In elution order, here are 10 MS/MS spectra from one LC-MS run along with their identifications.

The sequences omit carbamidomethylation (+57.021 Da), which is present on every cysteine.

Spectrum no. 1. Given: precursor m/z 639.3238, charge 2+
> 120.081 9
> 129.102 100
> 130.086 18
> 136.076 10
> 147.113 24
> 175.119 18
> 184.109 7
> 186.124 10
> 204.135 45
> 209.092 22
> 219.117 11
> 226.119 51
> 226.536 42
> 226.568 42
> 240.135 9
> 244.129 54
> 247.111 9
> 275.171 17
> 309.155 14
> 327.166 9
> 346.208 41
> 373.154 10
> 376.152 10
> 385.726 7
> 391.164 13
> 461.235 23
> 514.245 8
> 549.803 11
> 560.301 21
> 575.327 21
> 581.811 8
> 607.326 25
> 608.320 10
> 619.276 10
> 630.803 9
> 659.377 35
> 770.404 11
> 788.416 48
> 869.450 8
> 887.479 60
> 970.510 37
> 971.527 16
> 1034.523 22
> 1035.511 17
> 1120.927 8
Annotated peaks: [(147.113, "y1"), (204.135, "y2"), (275.171, "y3"), (346.208, "y4"), (461.235, "y5"), (560.301, "y6"), (659.377, "y7"), (788.416, "y8"), (887.479, "y9"), (1034.523, "y10"), (581.811, "y11 2+"), (244.129, "b2"), (391.164, "b3"), (619.276, "b5"), (129.102, "y1-H2O"), (130.086, "y1-NH3"), (186.124, "y2-H2O"), (770.404, "y8-H2O"), (226.119, "b2-H2O"), (327.166, "b3-CH4SO"), (373.154, "b3-H2O"), (607.326, "p-CH4SO 2+"), (219.117, "internal-M[+15.9949]V-CO"), (247.111, "internal-M[+15.9949]V"), (376.152, "internal-M[+15.9949]VE")]
Sequence: DKM[+15.9949]VEVVDAAGK
Chance of being right: 99%
Other candidates: none found
Monoisotopic mass: 1276.6333 Da
Mass error: -0.2 ppm
Protein: Amidohydrolase (CBS1_09760, A0ABX5QU55)
Taxon: Fervidobacterium changbaicum

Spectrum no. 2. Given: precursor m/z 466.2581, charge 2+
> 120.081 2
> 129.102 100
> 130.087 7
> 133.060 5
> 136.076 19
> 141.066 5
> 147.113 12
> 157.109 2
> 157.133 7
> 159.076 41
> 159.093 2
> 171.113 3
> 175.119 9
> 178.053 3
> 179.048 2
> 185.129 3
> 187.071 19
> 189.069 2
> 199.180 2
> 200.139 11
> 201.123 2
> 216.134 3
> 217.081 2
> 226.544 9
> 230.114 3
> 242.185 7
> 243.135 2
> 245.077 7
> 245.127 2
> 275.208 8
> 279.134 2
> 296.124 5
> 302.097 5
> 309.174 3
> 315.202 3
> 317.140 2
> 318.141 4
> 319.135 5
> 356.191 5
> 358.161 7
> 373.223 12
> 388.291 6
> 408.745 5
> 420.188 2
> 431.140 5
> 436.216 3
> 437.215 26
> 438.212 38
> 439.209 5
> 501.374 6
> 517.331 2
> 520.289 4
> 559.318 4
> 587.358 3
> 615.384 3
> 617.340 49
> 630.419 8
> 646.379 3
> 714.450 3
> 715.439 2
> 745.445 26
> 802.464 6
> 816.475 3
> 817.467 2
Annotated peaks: [(147.113, "y1"), (275.208, "y2"), (388.291, "y3"), (501.374, "y4"), (630.419, "y5"), (745.445, "y6"), (373.223, "y6 2+"), (816.475, "y7"), (408.745, "y7 2+"), (187.071, "b2"), (302.097, "b3"), (431.140, "b4"), (129.102, "y1-H2O"), (130.087, "y1-NH3"), (159.076, "a2"), (358.161, "internal-DEI")]
Sequence: DADEILKK
Chance of being right: 99%
Other candidates: none found
Monoisotopic mass: 930.5022 Da
Mass error: -0.6 ppm
Protein: ABC transporter ATP-binding protein (livG, A0ABX5QUU3)
Taxon: Fervidobacterium changbaicum

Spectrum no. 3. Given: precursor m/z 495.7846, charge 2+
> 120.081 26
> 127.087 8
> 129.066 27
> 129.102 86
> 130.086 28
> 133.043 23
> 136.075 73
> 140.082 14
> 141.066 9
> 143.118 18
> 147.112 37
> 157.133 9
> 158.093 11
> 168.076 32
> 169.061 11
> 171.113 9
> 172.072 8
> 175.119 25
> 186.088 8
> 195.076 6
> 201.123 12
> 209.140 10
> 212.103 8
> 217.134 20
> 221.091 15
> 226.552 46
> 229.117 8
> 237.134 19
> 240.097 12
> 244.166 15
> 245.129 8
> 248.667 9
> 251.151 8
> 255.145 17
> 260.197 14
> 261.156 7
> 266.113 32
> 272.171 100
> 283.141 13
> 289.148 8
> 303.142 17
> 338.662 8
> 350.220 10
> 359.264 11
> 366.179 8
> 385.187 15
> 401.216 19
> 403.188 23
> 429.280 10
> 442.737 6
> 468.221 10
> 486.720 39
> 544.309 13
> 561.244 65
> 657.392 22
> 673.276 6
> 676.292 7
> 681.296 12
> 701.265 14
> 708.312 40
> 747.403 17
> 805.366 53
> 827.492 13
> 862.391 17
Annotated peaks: [(147.112, "y1"), (244.166, "y2"), (429.280, "y4"), (544.309, "y5"), (657.392, "y6"), (827.492, "y8"), (221.091, "b2"), (747.403, "b7"), (129.102, "y1-H2O"), (130.086, "y1-NH3"), (136.075, "imm(Y)")]
Sequence: YGILDGKPK
Chance of being right: 99%
Other candidates: none found
Monoisotopic mass: 989.5546 Da
Mass error: +0.1 ppm
Protein: RNA polymerase sigma factor (rpoD, A0ABX5QTD6)
Taxon: Fervidobacterium changbaicum

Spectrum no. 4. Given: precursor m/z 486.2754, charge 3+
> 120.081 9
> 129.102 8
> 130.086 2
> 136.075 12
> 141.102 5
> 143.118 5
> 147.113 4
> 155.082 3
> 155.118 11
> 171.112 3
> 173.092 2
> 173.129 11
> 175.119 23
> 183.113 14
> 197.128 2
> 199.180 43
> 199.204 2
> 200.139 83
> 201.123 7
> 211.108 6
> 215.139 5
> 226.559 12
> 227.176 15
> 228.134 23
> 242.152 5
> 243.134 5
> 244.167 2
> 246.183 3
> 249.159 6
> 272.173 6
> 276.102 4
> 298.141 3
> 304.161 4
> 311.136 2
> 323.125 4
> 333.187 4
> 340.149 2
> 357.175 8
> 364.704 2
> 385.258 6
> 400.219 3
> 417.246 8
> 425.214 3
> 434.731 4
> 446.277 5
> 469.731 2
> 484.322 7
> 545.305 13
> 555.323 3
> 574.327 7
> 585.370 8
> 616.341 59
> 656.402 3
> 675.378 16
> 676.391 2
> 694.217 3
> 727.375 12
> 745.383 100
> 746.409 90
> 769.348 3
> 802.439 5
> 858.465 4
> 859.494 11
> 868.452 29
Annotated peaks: [(175.119, "y1"), (272.173, "y2"), (385.258, "y3"), (484.322, "y4"), (585.370, "y5"), (555.323, "b5"), (425.214, "b4-NH3")]
Sequence: KGQQLSTETVLPR
Chance of being right: 90%
Other candidates: none found
Monoisotopic mass: 1455.8045 Da
Mass error: -0.1 ppm
Protein: DNA-directed RNA polymerase subunit beta' (rpoC, A0ABX5QT54)
Taxon: Fervidobacterium changbaicum
Probably co-isolated: IIATQLSAR [z=2] - b2 227.176, y3 333.187, y5 574.327, y6 675.378, y7 746.409, y8 859.494

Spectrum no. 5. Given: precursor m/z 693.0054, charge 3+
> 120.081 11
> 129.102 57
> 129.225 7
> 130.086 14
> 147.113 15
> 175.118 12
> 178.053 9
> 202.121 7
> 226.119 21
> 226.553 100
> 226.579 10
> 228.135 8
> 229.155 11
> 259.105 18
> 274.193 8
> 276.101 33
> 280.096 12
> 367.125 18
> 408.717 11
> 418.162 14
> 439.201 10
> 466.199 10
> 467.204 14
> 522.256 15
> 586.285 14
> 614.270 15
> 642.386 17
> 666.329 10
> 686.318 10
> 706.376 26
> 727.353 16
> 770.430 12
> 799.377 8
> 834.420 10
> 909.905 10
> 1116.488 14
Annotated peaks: [(147.113, "y1"), (522.256, "y4"), (706.376, "y6"), (259.105, "b3"), (467.204, "b5"), (614.270, "b6"), (727.353, "b7"), (686.318, "b13 2+"), (129.102, "y1-H2O"), (130.086, "y1-NH3"), (229.155, "y2-NH3"), (642.386, "y6-CH4SO"), (408.717, "y7-H2O 2+"), (120.081, "imm(F)")]
Sequence: SGNAHFLASDDKQAIEM[+15.9949]VK
Chance of being right: 90%
Other candidates: none found
Monoisotopic mass: 2075.9946 Da
Mass error: -0.1 ppm
Protein: Methylmalonyl-CoA carboxyltransferase (CBS1_05640, A0AAE5XBQ1)
Taxon: Fervidobacterium changbaicum

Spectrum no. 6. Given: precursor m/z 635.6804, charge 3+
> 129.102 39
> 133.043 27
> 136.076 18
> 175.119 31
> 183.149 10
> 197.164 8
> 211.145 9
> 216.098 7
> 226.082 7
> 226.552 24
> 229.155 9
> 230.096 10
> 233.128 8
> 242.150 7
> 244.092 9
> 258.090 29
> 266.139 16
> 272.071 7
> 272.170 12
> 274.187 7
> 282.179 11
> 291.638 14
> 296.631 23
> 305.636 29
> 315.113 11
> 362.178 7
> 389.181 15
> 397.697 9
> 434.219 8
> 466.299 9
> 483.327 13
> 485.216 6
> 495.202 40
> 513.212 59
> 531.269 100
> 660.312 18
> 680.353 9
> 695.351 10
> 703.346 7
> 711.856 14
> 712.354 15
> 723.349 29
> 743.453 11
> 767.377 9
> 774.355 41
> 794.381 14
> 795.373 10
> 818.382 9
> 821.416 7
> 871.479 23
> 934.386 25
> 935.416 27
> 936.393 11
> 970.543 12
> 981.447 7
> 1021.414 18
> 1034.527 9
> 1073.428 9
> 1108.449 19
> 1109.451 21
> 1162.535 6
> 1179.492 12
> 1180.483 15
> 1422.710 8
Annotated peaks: [(821.416, "y6"), (1034.527, "y8"), (1422.710, "y11"), (711.856, "y11 2+"), (483.327, "b4"), (743.453, "b6"), (129.102, "y1-H2O"), (703.346, "y11-NH3 2+"), (767.377, "y12-NH3 2+"), (466.299, "b4-NH3"), (282.179, "b5-NH3 2+"), (136.076, "imm(Y)"), (712.354, "y11 2+ iso1")]
Sequence: KLLQPYQVNEELM[+15.9949]RK
Chance of being right: 90%
Other candidates: none found
Monoisotopic mass: 1904.0190 Da
Mass error: +0.2 ppm
Protein: Ornithine carbamoyltransferase (argF, A0ABX5QQI8)
Taxon: Fervidobacterium changbaicum

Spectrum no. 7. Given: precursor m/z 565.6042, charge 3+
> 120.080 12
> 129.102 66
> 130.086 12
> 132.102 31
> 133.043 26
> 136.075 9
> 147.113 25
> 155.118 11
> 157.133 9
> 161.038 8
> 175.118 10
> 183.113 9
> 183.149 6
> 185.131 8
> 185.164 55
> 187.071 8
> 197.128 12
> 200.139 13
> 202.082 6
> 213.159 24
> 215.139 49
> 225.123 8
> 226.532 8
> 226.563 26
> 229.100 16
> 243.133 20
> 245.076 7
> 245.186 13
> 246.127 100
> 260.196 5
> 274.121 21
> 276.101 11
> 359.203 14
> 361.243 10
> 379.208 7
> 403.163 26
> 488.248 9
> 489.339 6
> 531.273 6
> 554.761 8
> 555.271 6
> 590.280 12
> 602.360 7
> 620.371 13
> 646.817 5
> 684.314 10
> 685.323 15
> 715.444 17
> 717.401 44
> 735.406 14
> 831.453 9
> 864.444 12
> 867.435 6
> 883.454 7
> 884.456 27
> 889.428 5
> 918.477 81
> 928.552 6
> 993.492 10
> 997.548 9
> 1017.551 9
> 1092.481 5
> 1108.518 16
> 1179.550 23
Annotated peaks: [(147.113, "y1"), (260.196, "y2"), (361.243, "y3"), (489.339, "y4"), (620.371, "y5"), (735.406, "y6"), (864.444, "y7"), (993.492, "y8"), (1108.518, "y9"), (554.761, "y9 2+"), (1179.550, "y10"), (590.280, "y10 2+"), (646.817, "y11 2+"), (274.121, "b2"), (403.163, "b3"), (129.102, "y1-H2O"), (130.086, "y1-NH3"), (717.401, "y6-H2O"), (359.203, "y6-H2O 2+"), (488.248, "y8-H2O 2+"), (133.043, "a1"), (246.127, "a2")]
Sequence: CLEIADEEDMKTIK
Chance of being right: 99%
Other candidates: none found
Monoisotopic mass: 1693.7903 Da
Mass error: +0.3 ppm
Protein: HD domain-containing protein (CBS1_04845, A0ABX5QSN6)
Taxon: Fervidobacterium changbaicum

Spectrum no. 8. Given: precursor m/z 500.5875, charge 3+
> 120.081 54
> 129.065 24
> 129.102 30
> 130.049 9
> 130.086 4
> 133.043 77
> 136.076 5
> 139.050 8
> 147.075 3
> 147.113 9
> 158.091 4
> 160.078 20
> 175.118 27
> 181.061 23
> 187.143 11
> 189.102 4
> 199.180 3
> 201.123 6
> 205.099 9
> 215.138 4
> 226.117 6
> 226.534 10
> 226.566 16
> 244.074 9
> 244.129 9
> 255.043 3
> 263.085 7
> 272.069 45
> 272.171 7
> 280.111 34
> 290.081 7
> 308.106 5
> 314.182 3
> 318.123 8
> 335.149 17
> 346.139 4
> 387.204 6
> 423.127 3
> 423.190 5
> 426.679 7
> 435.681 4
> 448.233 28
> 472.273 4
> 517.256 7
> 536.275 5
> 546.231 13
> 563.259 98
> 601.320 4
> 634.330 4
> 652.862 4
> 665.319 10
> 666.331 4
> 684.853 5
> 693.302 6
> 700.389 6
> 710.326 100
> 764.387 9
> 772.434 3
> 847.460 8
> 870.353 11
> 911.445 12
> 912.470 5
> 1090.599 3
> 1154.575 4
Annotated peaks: [(147.113, "y1"), (423.190, "y3"), (536.275, "y4"), (665.319, "y5"), (764.387, "y6"), (911.445, "y7"), (1154.575, "y9"), (634.330, "y10 2+"), (684.853, "y11 2+"), (129.102, "y1-H2O"), (130.086, "y1-NH3"), (472.273, "y4-CH4SO"), (601.320, "y5-CH4SO"), (700.389, "y6-CH4SO"), (847.460, "y7-CH4SO"), (652.862, "y11-CH4SO 2+"), (205.099, "a2"), (120.081, "imm(F)")]
Sequence: MTLDKFVEIM[+15.9949]EK
Chance of being right: 90%
Other candidates: none found
Monoisotopic mass: 1498.7411 Da
Mass error: -0.3 ppm
Protein: Probable glycine dehydrogenase (decarboxylating) subunit 2 (gcvPB, A0ABX5QRC0)
Taxon: Fervidobacterium changbaicum

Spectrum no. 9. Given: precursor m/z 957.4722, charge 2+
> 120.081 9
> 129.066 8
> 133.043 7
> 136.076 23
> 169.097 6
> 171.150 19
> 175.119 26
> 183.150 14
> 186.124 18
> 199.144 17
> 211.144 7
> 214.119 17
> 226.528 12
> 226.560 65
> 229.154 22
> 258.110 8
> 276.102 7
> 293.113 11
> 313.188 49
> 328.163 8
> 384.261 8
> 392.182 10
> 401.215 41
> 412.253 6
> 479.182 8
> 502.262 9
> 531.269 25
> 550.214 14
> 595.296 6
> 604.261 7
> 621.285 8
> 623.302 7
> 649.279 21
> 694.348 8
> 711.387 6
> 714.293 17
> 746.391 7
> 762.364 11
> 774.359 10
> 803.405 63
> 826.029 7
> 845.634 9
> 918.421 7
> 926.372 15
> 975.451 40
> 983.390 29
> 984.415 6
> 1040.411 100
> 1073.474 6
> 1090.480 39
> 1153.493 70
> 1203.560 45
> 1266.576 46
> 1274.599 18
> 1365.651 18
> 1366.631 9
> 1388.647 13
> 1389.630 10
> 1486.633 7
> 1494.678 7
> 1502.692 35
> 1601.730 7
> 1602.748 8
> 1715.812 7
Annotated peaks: [(175.119, "y1"), (401.215, "y3"), (502.262, "y4"), (746.391, "y6"), (803.405, "y7"), (918.421, "y8"), (975.451, "y9"), (1090.480, "y10"), (1203.560, "y11"), (1274.599, "y12"), (1388.647, "y13"), (1502.692, "y14"), (1601.730, "y15"), (1715.812, "y16"), (199.144, "b2"), (313.188, "b3"), (412.253, "b4"), (711.387, "b7"), (694.348, "b7-NH3"), (171.150, "a2"), (384.261, "a4"), (328.163, "internal-NVN"), (120.081, "imm(F)")]
Sequence: VVNVNNALDGDGPFTPER
Chance of being right: 99%
Other candidates: none found
Monoisotopic mass: 1912.9279 Da
Mass error: +1.0 ppm
Protein: Probable butyrate kinase (buk, A0ABX5QPX2)
Taxon: Fervidobacterium changbaicum

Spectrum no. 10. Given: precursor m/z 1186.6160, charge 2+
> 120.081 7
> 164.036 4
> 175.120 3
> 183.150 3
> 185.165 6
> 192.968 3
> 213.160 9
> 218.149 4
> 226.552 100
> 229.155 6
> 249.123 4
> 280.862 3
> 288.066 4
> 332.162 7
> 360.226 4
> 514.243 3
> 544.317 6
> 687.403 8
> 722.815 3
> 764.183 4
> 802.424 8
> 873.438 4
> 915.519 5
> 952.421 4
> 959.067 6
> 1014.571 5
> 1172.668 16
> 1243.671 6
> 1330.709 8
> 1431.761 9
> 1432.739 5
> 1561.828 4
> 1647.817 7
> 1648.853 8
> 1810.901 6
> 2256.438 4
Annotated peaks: [(218.149, "y2"), (687.403, "y6"), (802.424, "y7"), (915.519, "y8"), (1014.571, "y9"), (1172.668, "y11"), (1243.671, "y12"), (1330.709, "y13"), (1431.761, "y14"), (1647.817, "y16"), (1810.901, "y17"), (213.160, "b2"), (360.226, "b3"), (544.317, "b5-H2O"), (185.165, "a2"), (120.081, "imm(F)")]
Sequence: VIFTTYSETSAGTVIDLENIAK
Chance of being right: 99%
Other candidates: none found
Monoisotopic mass: 2371.2159 Da
Mass error: +0.7 ppm
Protein: Alanine--glyoxylate aminotransferase family protein (CBS1_01050, A0ABX5QQ07)
Taxon: Fervidobacterium changbaicum

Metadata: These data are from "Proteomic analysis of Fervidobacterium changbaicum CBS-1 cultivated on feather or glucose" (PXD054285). Derived from Fervidobacterium changbaicum. Comparative shotgun proteomics of the thermophilic bacterium Fervidobacterium changbaicum CBS-1 grown anaerobically on chicken feather or glucose as sole carbon source. Cellular proteome and exoproteome were analysed to find enzymes involved in feather keratin degradation. Sample details: strain: CBS-1; genome: CP026721. Proteins were digested with trypsin. Mass spectrometer used: Orbitrap Exploris 480.